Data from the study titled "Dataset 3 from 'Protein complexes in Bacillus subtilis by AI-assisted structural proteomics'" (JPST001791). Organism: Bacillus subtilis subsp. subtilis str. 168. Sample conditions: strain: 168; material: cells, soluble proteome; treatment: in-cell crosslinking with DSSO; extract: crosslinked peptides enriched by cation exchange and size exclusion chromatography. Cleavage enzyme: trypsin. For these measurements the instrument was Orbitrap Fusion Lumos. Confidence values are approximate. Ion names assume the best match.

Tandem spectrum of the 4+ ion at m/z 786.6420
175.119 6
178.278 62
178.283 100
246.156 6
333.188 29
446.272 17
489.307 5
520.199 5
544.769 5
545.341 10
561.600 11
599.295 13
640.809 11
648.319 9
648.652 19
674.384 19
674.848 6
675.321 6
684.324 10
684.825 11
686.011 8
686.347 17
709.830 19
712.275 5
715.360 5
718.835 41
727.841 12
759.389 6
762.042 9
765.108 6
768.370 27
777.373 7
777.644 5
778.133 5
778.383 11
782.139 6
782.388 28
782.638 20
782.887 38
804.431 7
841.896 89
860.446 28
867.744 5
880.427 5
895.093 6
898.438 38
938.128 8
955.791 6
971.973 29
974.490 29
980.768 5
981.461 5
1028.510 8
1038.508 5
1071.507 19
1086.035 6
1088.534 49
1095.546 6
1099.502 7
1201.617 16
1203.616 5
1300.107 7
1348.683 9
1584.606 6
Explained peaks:
  175.119 y1
  246.156 y2
  333.188 y3
  446.272 y4
  545.341 y5
  674.384 y6
  860.446 y8
  974.490 y9
  1088.534 y10
  544.769 y10^2+
  1201.617 y11
  1348.683 y12
  674.848 y12^2+
  981.461 b8
  640.809 b11^2+
  684.324 b12^2+
  727.841 b13^2+
  777.373 b14^2+
  841.896 b15^2+
  561.600 b15^3+
  898.438 b16^2+
  599.295 b16^3+
  971.973 b17^2+
  648.319 b17^3+
  1028.510 b18^2+
  686.011 b18^3+
  762.042 b20^3+
  1300.107 b23^2+
  1071.507 y10-NH3
  675.321 b12-H2O^2+
  718.835 b13-H2O^2+
  768.370 b14-H2O^2+
  782.139 p-H2O^4+
  782.388 p-NH3^4+
  648.652 b17^3+ iso1
  684.825 b12^2+ iso1
  686.347 b18^3+ iso1
  782.638 p-NH3^4+ iso1
  782.887 p-NH3^4+ iso2
ID: DLHTVHMFLDASSVEIFINNGEEVLSAR (99%)
Chemical formula: C138H215N37O45S
Mass error: -0.1 ppm
Matched intensity: 70%
Bond coverage: 17 of 27
From protein: Sucrose-6-phosphate hydrolase (sacA, P07819)
Residues: 424-451
Species: Bacillus subtilis
Observed mass: 3142.539 Da
Stretches of unproven order: D1-F8, L9-A11, G21-E22